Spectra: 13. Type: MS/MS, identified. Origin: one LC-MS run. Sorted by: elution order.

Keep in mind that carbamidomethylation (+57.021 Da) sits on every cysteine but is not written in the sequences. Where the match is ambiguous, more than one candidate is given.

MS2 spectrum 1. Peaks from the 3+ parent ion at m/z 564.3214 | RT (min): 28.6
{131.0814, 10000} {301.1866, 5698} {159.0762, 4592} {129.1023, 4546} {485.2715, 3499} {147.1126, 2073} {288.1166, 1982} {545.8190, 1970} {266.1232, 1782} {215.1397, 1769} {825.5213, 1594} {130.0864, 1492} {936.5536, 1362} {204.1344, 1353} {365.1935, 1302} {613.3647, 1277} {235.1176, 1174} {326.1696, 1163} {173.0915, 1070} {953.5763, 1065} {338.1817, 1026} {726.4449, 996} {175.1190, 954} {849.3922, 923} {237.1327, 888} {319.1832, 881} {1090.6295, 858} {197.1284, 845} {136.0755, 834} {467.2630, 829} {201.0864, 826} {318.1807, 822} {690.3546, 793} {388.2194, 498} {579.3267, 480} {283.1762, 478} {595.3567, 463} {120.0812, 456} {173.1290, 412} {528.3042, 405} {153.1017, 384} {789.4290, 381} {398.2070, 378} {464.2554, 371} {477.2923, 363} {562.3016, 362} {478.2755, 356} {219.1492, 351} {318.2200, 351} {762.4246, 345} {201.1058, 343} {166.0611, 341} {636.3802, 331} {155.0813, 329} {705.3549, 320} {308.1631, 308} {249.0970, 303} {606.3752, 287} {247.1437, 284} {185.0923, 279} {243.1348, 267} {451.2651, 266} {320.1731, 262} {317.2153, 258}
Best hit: SAELTVHQVLKPSPGK
Chance of being right: 99%
Annotated peaks: y1 (147.1126), y2 (204.1344), y3 (301.1866), y4 (388.2194), y5 (485.2715), y5^2 (243.1348), y6 (613.3647), y7 (726.4449), y8 (825.5213), y9 (953.5763), y9^2 (477.2923), y10 (1090.6295), y10^2 (545.8190), y11^2 (595.3567), b2 (159.0762), b3 (288.1166), y1-18 (129.1023), y1-17 (130.0864), y3-18 (283.1762), y5-18 (467.2630), y9-17 (936.5536), a2 (131.0814), PG internal (155.0813), AE-28 internal (173.0915), PS internal (185.0923), LT-18 internal (197.1284), AE internal (201.0864), LT internal (215.1397), VH internal (237.1327), HQ internal (266.1232), TVH-18 internal (320.1731), TVH internal (338.1817), VHQ internal (365.1935), LTVH internal (451.2651), HQVL internal (478.2755)

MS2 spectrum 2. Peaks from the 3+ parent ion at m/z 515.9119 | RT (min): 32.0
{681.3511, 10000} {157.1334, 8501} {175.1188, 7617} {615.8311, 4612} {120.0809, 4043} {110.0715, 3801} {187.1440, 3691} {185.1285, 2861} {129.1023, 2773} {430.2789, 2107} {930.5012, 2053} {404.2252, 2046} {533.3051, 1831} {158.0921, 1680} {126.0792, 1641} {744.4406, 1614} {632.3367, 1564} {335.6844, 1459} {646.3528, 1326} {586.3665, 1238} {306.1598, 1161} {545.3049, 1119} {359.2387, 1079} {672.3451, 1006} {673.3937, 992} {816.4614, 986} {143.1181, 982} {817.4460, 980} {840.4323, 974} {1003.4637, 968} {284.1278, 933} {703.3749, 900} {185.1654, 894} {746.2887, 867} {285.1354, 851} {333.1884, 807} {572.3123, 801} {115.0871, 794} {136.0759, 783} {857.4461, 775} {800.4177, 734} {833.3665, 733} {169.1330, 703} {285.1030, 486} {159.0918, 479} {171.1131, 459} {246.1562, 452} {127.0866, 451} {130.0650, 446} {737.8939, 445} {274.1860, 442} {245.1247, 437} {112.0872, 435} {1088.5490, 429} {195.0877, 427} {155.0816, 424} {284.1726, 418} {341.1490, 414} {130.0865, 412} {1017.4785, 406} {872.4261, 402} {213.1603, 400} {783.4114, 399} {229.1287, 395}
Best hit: M[+15.9949]HGM[+15.9949]SLGPADLAASR
Chance of being right: 99%
Annotated peaks: y1 (175.1188), y3 (333.1884), y4 (404.2252), y6 (632.3367), y7 (703.3749), y8 (800.4177), y9 (857.4461), b2 (285.1030), b7 (746.2887), y1-17 (158.0921), y2-17 (245.1247), imm(H) (110.0715), imm(R-17) (112.0872)
Probably co-isolated: ALMSGRGEASGVAIAR [z=3] - b2 (185.1285), y2 (246.1562), y3 (359.2387), y4 (430.2789), y6 (586.3665), y8 (744.4406), y10 (930.5012), b11 (1017.4785)

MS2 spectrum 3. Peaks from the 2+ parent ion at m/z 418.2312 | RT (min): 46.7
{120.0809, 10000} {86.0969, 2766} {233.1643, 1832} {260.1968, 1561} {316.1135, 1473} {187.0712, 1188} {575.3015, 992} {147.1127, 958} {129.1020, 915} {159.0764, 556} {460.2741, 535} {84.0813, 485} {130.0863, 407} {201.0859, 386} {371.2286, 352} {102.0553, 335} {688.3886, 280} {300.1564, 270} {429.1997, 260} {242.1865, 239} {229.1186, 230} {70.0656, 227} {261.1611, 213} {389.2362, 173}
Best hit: FLDAELK
Chance of being right: 99%
Annotated peaks: y1 (147.1127), y2 (260.1968), y3 (389.2362), y4 (460.2741), y5 (575.3015), y6 (688.3886), b2 (261.1611), y1-18 (129.1020), y1-17 (130.0863), y2-18 (242.1865), y3-18 (371.2286), a2 (233.1643), DA-28 internal (159.0764), DA internal (187.0712), AE internal (201.0859), LD internal (229.1186), LDA internal (300.1564), DAE internal (316.1135), LDAE internal (429.1997), imm(K-17) (84.0813), imm(L/I) (86.0969), imm(E) (102.0553), imm(F) (120.0809)

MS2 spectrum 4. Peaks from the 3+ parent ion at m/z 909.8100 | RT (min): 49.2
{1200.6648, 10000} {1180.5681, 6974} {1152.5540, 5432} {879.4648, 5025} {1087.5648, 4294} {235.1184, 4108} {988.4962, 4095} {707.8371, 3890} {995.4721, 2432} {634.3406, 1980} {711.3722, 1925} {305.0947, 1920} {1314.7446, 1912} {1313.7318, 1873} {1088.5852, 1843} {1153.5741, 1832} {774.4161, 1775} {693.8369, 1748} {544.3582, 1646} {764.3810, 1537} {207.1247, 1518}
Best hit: [-17.0265]-QDRAELLADNAPHILVVDDDQKIR
Chance of being right: 90%
Annotated peaks: y4 (544.3582), y6 (774.4161), y8 (988.4962), y9 (1087.5648), y10 (1200.6648), y11 (1313.7318), b9 (995.4721), b11 (1180.5681), b13^2 (707.8371), b14^2 (764.3810), PH-28 internal (207.1247), PH internal (235.1184), y11 iso1 (1314.7446)

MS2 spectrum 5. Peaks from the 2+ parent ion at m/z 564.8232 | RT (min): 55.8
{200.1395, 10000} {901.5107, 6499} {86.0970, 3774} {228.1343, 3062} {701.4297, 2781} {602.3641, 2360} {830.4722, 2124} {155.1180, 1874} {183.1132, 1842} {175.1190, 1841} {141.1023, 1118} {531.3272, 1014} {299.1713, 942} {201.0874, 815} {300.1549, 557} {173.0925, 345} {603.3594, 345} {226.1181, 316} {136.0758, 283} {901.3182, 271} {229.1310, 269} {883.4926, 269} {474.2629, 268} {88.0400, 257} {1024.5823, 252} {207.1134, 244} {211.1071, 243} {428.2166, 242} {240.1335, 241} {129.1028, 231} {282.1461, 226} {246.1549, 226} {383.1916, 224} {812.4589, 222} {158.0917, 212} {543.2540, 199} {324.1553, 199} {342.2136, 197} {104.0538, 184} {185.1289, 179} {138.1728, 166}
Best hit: NIAEVATAIAR
Chance of being right: 99%
Annotated peaks: y1 (175.1190), y2 (246.1549), y5 (531.3272), y6 (602.3641), y7 (701.4297), y8 (830.4722), y9 (901.5107), b2 (228.1343), b3 (299.1713), b4 (428.2166), b9 (883.4926), y1-17 (158.0917), y2-17 (229.1310), y3-17 (342.2136), y8-18 (812.4589), b2-17 (211.1071), b3-17 (282.1461), a2 (200.1395), AT internal (173.0925), IA internal (185.1289), AE internal (201.0874), AEV internal (300.1549), imm(L/I) (86.0970)

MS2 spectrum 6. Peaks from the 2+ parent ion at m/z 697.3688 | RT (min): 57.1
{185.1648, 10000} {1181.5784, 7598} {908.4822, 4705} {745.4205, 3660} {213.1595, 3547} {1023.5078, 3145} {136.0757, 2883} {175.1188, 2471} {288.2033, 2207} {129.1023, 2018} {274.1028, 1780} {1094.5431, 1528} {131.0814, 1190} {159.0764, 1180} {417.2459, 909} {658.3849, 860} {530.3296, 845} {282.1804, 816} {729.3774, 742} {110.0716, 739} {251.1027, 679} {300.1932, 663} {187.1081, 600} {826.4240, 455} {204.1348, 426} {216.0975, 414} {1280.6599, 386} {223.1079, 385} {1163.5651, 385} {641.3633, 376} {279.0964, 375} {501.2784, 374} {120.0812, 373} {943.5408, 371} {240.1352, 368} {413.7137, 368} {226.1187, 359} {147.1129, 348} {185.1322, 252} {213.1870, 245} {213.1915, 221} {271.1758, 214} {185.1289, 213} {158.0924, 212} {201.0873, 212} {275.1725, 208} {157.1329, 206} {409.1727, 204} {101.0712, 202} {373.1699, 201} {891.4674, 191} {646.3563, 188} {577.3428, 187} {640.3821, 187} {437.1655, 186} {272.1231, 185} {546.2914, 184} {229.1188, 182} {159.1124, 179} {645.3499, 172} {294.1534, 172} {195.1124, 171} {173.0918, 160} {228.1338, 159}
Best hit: LVSADYSQIELR
Chance of being right: 99%
Annotated peaks: y1 (175.1188), y2 (288.2033), y3 (417.2459), y4 (530.3296), y5 (658.3849), y6 (745.4205), y7 (908.4822), y8 (1023.5078), y9 (1094.5431), y10 (1181.5784), y11 (1280.6599), b2 (213.1595), b3 (300.1932), y1-17 (158.0924), y2-17 (271.1758), y5-18 (640.3821), y5-17 (641.3633), y10-18 (1163.5651), b3-18 (282.1804), a2 (185.1648), SA-28 internal (131.0814), SA internal (159.0764), VS-28 internal (159.1124), VS internal (187.1081), SQ internal (216.0975), YS-28 internal (223.1079), YS internal (251.1027), SAD internal (274.1028), DY internal (279.0964), VSAD internal (373.1699), SADY internal (437.1655), imm(Q) (101.0712), imm(Y) (136.0757)

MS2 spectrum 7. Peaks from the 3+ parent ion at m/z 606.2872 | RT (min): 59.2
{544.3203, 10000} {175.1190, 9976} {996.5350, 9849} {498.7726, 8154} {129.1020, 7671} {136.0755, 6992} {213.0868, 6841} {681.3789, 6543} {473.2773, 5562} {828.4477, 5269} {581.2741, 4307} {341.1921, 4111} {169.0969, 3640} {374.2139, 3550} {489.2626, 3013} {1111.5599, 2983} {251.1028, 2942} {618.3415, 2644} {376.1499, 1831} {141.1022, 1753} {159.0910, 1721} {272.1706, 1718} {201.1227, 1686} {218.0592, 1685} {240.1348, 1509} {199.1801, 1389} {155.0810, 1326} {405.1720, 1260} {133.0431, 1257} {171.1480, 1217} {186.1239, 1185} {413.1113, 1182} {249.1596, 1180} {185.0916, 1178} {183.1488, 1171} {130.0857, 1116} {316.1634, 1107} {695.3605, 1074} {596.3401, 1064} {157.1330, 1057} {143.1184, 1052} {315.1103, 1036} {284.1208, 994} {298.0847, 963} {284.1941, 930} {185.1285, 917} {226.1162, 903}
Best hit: CGPDYIDPAFHVAAAGR
Chance of being right: 98%
Annotated peaks: y1 (175.1190), y4 (374.2139), y6 (544.3203), y7 (681.3789), y7^2 (341.1921), y8 (828.4477), y10 (996.5350), y10^2 (498.7726), y11 (1111.5599), b2 (218.0592), b3 (315.1103), a1 (133.0431), PA-28 internal (141.1022), GP internal (155.0810), PA internal (169.0969), PD-28 internal (185.0916), PD internal (213.0868), PAF internal (316.1634), PDY internal (376.1499), imm(Y) (136.0755)

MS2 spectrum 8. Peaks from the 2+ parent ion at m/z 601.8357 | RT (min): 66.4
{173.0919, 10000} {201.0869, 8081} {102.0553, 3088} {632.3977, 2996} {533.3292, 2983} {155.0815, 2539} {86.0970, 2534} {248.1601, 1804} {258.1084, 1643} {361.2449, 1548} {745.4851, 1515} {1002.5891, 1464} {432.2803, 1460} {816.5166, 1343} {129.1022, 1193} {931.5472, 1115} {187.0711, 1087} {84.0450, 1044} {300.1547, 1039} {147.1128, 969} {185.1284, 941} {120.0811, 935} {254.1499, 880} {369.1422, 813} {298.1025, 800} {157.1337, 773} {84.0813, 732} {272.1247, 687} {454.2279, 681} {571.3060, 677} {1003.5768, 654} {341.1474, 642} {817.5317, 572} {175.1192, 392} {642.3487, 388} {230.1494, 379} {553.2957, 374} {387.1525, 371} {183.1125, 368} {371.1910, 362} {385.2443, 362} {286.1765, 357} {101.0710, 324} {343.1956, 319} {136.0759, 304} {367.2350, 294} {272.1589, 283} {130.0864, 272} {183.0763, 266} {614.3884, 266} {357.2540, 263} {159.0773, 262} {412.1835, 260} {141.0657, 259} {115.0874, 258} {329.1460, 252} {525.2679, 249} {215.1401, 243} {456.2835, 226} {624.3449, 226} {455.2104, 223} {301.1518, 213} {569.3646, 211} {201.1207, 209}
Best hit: AEADALVTALTK
Chance of being right: 99%
Annotated peaks: y1 (147.1128), y2 (248.1601), y3 (361.2449), y4 (432.2803), y5 (533.3292), y6 (632.3977), y7 (745.4851), y8 (816.5166), y9 (931.5472), y10 (1002.5891), b2 (201.0869), b3 (272.1247), b4 (387.1525), y1-18 (129.1022), y1-17 (130.0864), y2-18 (230.1494), y6-18 (614.3884), b2-18 (183.0763), b4-18 (369.1422), a2 (173.0919), AL-28 internal (157.1337), AD-28 internal (159.0773), AL internal (185.1284), AD internal (187.0711), LT internal (215.1401), VTA-18 internal (254.1499), ADA internal (258.1084), VTA internal (272.1589), TAL internal (286.1765), DAL internal (300.1547), ADAL internal (371.1910), ALVT internal (385.2443), imm(E-18) (84.0450), imm(K-17) (84.0813), imm(L/I) (86.0970), imm(E) (102.0553)

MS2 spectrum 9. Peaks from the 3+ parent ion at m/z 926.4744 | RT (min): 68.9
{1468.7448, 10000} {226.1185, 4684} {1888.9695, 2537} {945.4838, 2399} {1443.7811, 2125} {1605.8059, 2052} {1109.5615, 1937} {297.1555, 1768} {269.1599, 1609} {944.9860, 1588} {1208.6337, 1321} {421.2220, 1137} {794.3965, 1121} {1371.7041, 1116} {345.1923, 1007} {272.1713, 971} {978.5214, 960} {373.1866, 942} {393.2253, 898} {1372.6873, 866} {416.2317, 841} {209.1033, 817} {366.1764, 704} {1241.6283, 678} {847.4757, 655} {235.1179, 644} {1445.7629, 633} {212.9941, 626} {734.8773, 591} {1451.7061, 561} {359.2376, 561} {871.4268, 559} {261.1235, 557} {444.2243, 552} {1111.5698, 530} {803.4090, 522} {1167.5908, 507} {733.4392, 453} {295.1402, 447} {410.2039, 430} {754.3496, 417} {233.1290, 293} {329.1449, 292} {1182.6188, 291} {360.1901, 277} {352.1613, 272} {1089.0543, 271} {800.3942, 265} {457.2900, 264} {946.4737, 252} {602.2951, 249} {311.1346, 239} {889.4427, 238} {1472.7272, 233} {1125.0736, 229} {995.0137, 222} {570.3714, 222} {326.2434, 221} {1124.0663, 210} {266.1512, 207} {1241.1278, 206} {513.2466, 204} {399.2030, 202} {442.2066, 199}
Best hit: APGAFSASTVPSVHPYVMMNYLGKPR
Chance of being right: 90%
Annotated peaks: y2 (272.1713), y4 (457.2900), y5 (570.3714), y6 (733.4392), y7 (847.4757), y8 (978.5214), y9 (1109.5615), y10 (1208.6337), y11 (1371.7041), y12 (1468.7448), y12^2 (734.8773), y13 (1605.8059), y13^2 (803.4090), y16 (1888.9695), y16^2 (944.9860), y20^2 (1124.0663), y21^2 (1167.5908), y22^2 (1241.1278), b3 (226.1185), b4 (297.1555), b5 (444.2243), b7 (602.2951), b10 (889.4427), y12-17 (1451.7061), b6-18 (513.2466), b10-18 (871.4268), a4 (269.1599), a5 (416.2317), PY-28 internal (233.1290), HP internal (235.1179), PY internal (261.1235), PYV internal (360.1901), PGAF internal (373.1866), PSVH internal (421.2220), y16^2 iso1 (945.4838)

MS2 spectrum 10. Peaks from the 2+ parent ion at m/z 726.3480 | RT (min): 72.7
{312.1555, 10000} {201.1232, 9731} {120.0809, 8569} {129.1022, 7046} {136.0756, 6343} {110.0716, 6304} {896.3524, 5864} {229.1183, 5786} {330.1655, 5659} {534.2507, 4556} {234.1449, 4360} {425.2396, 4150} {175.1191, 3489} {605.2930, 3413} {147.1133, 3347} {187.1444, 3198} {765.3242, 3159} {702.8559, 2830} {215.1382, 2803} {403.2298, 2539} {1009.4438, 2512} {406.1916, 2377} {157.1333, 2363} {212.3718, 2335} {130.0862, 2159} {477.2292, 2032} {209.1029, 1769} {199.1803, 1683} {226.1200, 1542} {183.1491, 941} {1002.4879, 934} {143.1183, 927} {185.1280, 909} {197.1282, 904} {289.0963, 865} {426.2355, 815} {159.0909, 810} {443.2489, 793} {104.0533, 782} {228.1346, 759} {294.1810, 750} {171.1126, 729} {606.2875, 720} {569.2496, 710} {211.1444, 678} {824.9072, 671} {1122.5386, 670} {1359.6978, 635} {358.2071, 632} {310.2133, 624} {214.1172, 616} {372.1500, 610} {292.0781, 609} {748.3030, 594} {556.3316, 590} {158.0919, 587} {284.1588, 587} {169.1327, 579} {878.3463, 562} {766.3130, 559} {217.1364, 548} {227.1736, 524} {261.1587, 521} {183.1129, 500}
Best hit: DLTLIMCAGAGDSK
Chance of being right: 99%
Annotated peaks: y1 (147.1133), y2 (234.1449), y4 (406.1916), y5 (477.2292), y6 (534.2507), y7 (605.2930), y8 (765.3242), y9 (896.3524), y10 (1009.4438), y11 (1122.5386), b2 (229.1183), b3 (330.1655), b4 (443.2489), b5 (556.3316), y1-18 (129.1022), y1-17 (130.0862), y8-17 (748.3030), y9-18 (878.3463), b3-18 (312.1555), b4-18 (425.2396), a2 (201.1232), LT-28 internal (187.1444), LT-18 internal (197.1282), LI-28 internal (199.1803), LT internal (215.1382), LI internal (227.1736), CAG internal (289.0963), MC internal (292.0781), imm(M) (104.0533)

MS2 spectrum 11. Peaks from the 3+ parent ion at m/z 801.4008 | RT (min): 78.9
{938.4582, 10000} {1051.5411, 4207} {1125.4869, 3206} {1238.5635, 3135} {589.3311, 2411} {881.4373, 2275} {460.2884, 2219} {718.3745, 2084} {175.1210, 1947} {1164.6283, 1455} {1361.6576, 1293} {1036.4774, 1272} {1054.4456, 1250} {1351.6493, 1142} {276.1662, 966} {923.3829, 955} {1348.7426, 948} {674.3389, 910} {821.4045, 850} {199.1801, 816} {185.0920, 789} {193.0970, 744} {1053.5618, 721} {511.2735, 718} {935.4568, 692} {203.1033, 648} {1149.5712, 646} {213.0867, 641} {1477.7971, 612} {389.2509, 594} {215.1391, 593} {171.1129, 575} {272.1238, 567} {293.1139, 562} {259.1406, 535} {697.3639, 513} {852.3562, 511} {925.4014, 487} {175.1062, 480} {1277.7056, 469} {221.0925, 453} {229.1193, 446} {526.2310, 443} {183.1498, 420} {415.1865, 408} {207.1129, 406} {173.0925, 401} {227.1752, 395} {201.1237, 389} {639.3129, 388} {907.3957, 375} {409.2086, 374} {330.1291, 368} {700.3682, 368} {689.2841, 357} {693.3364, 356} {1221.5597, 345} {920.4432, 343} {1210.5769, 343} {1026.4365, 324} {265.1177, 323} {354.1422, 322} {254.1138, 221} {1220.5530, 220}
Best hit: TTSFYTSHEALLLGYEEALTR
Chance of being right: 99%
Annotated peaks: y1 (175.1210), y2 (276.1662), y3 (389.2509), y4 (460.2884), y5 (589.3311), y6 (718.3745), y7 (881.4373), y8 (938.4582), y9 (1051.5411), y10 (1164.6283), y11 (1277.7056), y12 (1348.7426), y13 (1477.7971), b2 (203.1033), b8 (925.4014), b9 (1054.4456), b10 (1125.4869), b11 (1238.5635), b12 (1351.6493), y2-17 (259.1406), y6-18 (700.3682), y8-18 (920.4432), b2-18 (185.0920), b3-18 (272.1238), b8-18 (907.3957), b11-18 (1220.5530), a2 (175.1062), a11 (1210.5769), LG internal (171.1129), GY-28 internal (193.0970), LL-28 internal (199.1801), LT internal (215.1391), GY internal (221.0925), LL internal (227.1752), YT internal (265.1177), YE internal (293.1139), EEA internal (330.1291), SHE internal (354.1422)

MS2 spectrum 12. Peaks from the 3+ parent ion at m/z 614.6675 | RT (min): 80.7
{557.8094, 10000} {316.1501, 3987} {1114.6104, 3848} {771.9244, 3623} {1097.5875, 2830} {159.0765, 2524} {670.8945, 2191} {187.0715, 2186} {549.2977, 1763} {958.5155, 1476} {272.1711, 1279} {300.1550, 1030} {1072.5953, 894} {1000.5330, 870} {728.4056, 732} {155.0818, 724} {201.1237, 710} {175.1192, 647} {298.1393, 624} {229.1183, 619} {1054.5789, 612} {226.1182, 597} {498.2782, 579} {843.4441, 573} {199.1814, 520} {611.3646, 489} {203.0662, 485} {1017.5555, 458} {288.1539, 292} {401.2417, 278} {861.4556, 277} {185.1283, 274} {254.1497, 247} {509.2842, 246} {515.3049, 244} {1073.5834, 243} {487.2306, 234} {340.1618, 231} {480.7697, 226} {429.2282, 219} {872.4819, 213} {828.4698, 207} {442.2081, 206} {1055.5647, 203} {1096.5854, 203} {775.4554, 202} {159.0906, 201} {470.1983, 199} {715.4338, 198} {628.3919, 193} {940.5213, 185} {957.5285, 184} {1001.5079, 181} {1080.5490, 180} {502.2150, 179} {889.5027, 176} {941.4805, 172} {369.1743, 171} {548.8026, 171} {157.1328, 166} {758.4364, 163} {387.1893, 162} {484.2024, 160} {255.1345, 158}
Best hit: DAISDLIPGANFISRPR
Chance of being right: 99%
Annotated peaks: y1 (175.1192), y2 (272.1711), y4 (515.3049), y5 (628.3919), y6 (775.4554), y7 (889.5027), y8^2 (480.7697), y9 (1017.5555), y9^2 (509.2842), y10 (1114.6104), y10^2 (557.8094), y12^2 (670.8945), y13^2 (728.4056), y14^2 (771.9244), y15^2 (828.4698), b2 (187.0715), b3 (300.1550), b4 (387.1893), b5 (502.2150), y4-17 (498.2782), y5-17 (611.3646), y6-17 (758.4364), y7-17 (872.4819), y9-17 (1000.5330), y10-17 (1097.5875), y10-18^2 (548.8026), y10-17^2 (549.2977), b4-18 (369.1743), b5-18 (484.2024), a2 (159.0765), PG internal (155.0818), AI-28 internal (157.1328), AI internal (185.1283), IS internal (201.1237), SD internal (203.0662), PGA internal (226.1182), DL internal (229.1183), ISD-18 internal (298.1393), ISD internal (316.1501), PGAN internal (340.1618), PGANF internal (487.2306)

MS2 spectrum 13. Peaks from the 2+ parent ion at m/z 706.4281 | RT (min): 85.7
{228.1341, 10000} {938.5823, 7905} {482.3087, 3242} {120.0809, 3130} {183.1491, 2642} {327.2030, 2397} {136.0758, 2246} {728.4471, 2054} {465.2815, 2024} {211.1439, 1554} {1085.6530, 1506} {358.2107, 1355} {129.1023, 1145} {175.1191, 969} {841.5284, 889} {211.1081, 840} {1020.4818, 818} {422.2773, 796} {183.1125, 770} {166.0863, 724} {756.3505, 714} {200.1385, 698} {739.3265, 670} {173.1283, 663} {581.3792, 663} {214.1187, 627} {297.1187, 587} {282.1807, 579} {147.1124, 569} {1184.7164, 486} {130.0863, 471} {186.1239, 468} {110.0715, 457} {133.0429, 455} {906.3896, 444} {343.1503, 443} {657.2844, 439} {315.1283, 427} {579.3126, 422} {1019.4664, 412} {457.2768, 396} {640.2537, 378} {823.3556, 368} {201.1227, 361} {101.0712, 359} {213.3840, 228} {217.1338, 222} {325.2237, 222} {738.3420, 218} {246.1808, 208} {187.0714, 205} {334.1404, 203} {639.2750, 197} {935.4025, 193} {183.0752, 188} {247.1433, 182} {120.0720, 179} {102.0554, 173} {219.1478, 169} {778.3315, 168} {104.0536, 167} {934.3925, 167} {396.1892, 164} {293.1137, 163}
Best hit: LNVFPIFVPPLR
Chance of being right: 99%
Annotated peaks: y1 (175.1191), y4 (482.3087), y5 (581.3792), y6 (728.4471), y7 (841.5284), y8 (938.5823), y9 (1085.6530), y10 (1184.7164), b2 (228.1341), b3 (327.2030), y4-17 (465.2815), b2-17 (211.1081), a2 (200.1385), PI-28 internal (183.1491), NV-28 internal (186.1239), PI internal (211.1439), NV internal (214.1187), VF-28 internal (219.1478), VF internal (247.1433), FPI internal (358.2107), imm(F) (120.0809)

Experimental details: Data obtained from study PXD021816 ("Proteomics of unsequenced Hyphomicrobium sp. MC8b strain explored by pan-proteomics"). Sample from Hyphomicrobium sp. MC8b. Differential label-free shotgun proteomics of the unsequenced dichloromethane-degrading bacterium Hyphomicrobium sp. MC8b grown with dichloromethane or methanol as sole carbon source (five biological replicates each in the study), searched against a pan-proteome database of 13 Hyphomicrobium genomes. The aim was to identify proteins needed for dichloromethane degradation, notably the DcmA dehalogenase. Cell pellets lysed in LDS buffer with bead beating; short SDS-PAGE, single gel band in-gel trypsin digestion; nanoLC C18 90-min gradient on Q Exactive HF, Top20 data-dependent HCD, label-free quantification. Sample details: strain: MC8b; material: cells; medium: mineral minimal medium; time: exponential phase; genome: PRJEB40967. The digest was prepared with trypsin. Spectrometer: Q Exactive HF.